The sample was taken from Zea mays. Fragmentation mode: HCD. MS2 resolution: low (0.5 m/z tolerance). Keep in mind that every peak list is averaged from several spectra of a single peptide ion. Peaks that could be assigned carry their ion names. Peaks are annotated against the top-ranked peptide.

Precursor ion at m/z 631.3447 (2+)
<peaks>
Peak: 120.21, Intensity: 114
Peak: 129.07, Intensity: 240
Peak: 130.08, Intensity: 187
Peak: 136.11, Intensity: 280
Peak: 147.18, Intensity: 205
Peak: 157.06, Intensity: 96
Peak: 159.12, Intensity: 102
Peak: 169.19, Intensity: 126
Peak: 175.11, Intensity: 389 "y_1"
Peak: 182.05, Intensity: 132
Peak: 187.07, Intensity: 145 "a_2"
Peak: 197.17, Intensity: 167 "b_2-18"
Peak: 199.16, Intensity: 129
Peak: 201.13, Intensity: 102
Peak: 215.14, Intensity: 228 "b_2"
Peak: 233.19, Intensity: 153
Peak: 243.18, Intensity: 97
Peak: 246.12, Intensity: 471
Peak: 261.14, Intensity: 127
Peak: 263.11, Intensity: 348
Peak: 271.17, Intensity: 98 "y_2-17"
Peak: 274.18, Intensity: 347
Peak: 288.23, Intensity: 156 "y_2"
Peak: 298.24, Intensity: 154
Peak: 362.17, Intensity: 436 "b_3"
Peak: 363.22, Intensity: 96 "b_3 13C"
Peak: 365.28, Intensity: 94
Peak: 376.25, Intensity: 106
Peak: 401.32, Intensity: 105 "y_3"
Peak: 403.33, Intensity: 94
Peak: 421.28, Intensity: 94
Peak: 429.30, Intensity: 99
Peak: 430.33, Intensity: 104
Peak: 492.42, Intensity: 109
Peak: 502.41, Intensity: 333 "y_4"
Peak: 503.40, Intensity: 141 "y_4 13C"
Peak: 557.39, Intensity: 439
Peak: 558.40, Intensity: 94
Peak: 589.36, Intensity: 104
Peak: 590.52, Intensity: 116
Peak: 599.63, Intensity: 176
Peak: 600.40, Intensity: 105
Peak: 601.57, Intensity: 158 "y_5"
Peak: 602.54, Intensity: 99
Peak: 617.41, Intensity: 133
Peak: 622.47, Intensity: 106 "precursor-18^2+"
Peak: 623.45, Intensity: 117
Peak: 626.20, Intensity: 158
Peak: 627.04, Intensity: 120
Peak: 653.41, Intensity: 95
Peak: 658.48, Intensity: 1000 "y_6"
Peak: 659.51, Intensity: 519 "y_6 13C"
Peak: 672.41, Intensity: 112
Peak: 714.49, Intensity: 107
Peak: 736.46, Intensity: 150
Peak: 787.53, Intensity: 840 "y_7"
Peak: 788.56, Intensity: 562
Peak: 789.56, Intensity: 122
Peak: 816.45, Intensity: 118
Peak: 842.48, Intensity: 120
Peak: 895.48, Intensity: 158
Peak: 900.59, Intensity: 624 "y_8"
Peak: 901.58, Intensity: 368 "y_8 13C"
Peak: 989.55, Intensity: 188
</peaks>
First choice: VDM(+15.99)LEGVTILR [0.99]
PTMs: oxidation on M3 | Share of listed intensity explained: 44% | Bonds covered: 9 of 10